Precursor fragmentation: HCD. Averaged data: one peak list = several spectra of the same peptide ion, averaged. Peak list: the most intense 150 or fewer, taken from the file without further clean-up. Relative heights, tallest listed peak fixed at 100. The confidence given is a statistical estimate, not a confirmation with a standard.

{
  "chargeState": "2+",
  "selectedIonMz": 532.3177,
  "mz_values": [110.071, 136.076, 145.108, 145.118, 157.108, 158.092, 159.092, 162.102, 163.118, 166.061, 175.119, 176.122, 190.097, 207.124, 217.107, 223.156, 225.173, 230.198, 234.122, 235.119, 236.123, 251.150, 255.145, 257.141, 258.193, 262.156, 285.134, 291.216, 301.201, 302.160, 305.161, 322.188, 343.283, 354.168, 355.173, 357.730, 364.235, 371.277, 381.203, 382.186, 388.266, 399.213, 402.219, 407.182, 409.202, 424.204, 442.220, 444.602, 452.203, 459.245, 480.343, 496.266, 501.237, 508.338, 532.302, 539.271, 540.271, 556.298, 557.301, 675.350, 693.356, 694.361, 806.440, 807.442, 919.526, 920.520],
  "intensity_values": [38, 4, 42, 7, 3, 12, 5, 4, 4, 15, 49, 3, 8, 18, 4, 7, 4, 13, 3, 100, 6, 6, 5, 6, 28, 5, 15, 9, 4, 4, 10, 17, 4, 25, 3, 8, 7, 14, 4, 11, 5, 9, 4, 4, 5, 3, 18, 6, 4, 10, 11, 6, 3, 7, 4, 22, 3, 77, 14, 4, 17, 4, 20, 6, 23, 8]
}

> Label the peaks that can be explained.
imm. H 110.071, whole tag 145.108, y1-18 157.108, y1-17 158.092, y1 175.119, y1 iso1 176.122, internal-HP-28 207.124, internal-LH-28 223.156, a1 230.198, internal-HP 235.119, internal-HP iso1 236.123, internal-LH 251.150, internal-HF-28 257.141, b1 258.193, internal-HF 285.134, y2-17 305.161, y2 322.188, a2 343.283, b2 371.277, internal-PHF 382.186, y3-17 442.220, y3 459.245, a3 480.343, b3 508.338, y4-17 539.271, y4-17 iso1 540.271, y4 556.298, y4 iso1 557.301, y5 693.356, y5 iso1 694.361, y6 806.440, y6 iso1 807.442

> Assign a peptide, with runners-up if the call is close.
[iTRAQ4plex]-LLHPHFR, 99%

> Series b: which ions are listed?
b1, b2 and b3.

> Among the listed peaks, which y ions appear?
y1, y2, y3, y4, y5 and y6.

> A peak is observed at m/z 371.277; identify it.
For m/z 371.277, the assignment is b2: the first 2 residues (LL), charge 1+.

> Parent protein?
Linoleate 9S-lipoxygenase 5 (LOX5, Q9LUW0), residues 570 to 576; it is shared, with other genes numbering 1.